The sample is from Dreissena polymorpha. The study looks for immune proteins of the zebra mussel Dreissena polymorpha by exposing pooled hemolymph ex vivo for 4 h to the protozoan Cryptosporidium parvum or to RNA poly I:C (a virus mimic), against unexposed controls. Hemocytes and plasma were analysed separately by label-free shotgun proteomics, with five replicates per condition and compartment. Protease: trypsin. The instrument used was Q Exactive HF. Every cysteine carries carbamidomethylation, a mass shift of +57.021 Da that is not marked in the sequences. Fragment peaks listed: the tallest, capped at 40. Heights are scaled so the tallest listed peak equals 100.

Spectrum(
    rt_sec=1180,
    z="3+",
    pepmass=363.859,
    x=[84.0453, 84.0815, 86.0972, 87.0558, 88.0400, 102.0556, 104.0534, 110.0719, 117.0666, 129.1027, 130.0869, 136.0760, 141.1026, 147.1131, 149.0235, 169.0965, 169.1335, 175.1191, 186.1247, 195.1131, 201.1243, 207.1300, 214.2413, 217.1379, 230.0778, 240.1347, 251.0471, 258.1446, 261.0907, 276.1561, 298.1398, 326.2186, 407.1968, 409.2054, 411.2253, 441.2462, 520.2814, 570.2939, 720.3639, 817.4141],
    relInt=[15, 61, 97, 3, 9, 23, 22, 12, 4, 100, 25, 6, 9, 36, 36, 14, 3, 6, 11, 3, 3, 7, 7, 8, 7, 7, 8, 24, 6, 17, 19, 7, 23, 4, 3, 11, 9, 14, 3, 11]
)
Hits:
  SGKPAELMEK: 99%
Modifications: none
Share of listed intensity explained: 81%
Bonds covered: 7 of 9
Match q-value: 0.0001
Observed mass: 1088.555 Da
Order not fixed by the main ion series: S1-K3
Fragment ions: 129.1027 -> y1-H2O | 86.0972 -> Imm-L/I | 84.0815 -> Imm-K-NH3 | 147.1131 -> y1 | 130.0869 -> y1-NH3 | 258.1446 -> y2-H2O | 102.0556 -> Imm-E | 407.1968 -> y3 | 104.0534 -> Imm-M | 298.1398 -> int PAE | 276.1561 -> y2 | 84.0453 -> Imm-E-H2O | 570.2939 -> b6 | 169.0965 -> int PA | 186.1247 -> int GK | 817.4141 -> y7 | 441.2462 -> b5 | 520.2814 -> y4 | 141.1026 -> int PA-CO | 261.0907 -> int ME | 117.0666 -> a2 | 411.2253 -> int PAEL | 720.3639 -> y6